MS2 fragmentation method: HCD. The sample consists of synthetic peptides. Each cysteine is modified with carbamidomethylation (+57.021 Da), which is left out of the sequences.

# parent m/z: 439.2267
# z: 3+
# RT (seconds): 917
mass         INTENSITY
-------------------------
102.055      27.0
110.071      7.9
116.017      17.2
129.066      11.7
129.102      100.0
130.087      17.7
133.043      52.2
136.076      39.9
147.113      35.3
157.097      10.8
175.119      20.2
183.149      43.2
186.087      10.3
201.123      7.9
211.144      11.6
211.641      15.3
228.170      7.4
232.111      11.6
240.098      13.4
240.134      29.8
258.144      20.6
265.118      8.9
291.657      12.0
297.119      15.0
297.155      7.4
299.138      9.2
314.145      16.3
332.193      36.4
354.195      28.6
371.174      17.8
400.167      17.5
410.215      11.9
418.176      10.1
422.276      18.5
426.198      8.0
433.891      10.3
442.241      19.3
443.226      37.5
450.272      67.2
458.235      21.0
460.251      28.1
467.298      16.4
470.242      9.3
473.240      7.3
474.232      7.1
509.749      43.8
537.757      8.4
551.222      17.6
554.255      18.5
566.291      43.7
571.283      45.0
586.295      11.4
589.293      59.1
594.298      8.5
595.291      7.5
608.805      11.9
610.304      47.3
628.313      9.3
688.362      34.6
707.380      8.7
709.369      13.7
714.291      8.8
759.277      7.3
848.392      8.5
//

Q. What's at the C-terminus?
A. Lysine, written K.

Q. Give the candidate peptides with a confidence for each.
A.
#1 EKPICVEQGQK (prob. 99%)

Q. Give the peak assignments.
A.
147.113	y1+
332.193	y3+
460.251	y4+
589.293	y5+
688.362	y6+
848.392	y7+
258.144	b2+
628.313	b5+
129.102	y1-H2O+
130.087	y1-NH3+
442.241	y4-H2O+
443.226	y4-NH3+
571.283	y5-H2O+
240.134	b2-H2O+
450.272	b4-H2O+
610.304	b5-H2O+
709.369	b6-H2O+
102.055	a1+
314.145	QGQ internal
371.174	PIC internal
470.242	PICV internal
133.043	imm. C(cam)

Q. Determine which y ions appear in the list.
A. y1, y3, y4, y5, y6 and y7.

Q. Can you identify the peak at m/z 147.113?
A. You are looking at y1+ at m/z 147.113, which corresponds to the last residue (K), charge 1+.